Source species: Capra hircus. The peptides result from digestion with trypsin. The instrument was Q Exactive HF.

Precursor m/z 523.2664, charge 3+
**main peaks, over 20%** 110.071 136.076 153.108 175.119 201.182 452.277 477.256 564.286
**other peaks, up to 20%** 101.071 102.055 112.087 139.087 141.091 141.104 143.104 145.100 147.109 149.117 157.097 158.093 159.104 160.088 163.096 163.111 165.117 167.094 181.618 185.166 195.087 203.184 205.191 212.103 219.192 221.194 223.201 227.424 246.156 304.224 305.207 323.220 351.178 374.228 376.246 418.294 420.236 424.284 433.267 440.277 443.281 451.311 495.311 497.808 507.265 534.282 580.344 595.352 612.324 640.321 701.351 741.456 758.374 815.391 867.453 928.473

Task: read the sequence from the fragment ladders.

The precursor, m/z 523.2664 with charge state 3+, has neutral mass 1566.777 Da.

y series, read from the C-terminus, beginning at water plus a proton (19.018):
y1 175.119: +156.101 = R
y2 246.156: +71.037 = A
y4 507.265: +261.109 = a gap consistent with F + N
y5 564.286: +57.021 = G
y6 701.351: +137.065 = H
y7 758.374: +57.023 = G
y8 815.391: +57.017 = G
y9 928.473: +113.082 = L/I
Between the last y ion and the whole peptide (MH+): 639.31 = a stretch of undetermined residues

b ions, from the N-terminus, starting at a proton (1.007):
b1 420.236: +419.229 = maybe D, after taking off the terminal +304.21
b2 477.256: +57.020 = G
b3 640.321: +163.065 = Y
b? 867.453: +227.132 = a gap consistent with A + R, or L/I + N, or Q + V

Reading, N- to C-terminus: <gap 419.229>GYLGGHG<gap 261.109>AR (unresolved stretches are given as masses). L = Leu or Ile.

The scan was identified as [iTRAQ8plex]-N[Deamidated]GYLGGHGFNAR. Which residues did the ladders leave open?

Gap 419.229 -> [iTRAQ8plex]-N[Deamidated] (419.232)
Gap 261.109 -> FN (261.111)
Calculated mass 1566.785 Da; observed 1566.777 Da.

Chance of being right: 99%
Annotated peaks: y1 at 175.119 | y2 at 246.156 | y4 at 507.265 | y5 at 564.286 | y6 at 701.351 | y6 2+ at 351.178 | y7 at 758.374 | y8 at 815.391 | y9 at 928.473 | b1 at 420.236 | b2 at 477.256 | b3 at 640.321 | b6 at 867.453 | y1-NH3 at 158.093 | a3 at 612.324 | internal GH-CO at 167.094 | internal GH at 195.087 | H immonium at 110.071 | R-NH3 immonium at 112.087 | Y immonium at 136.076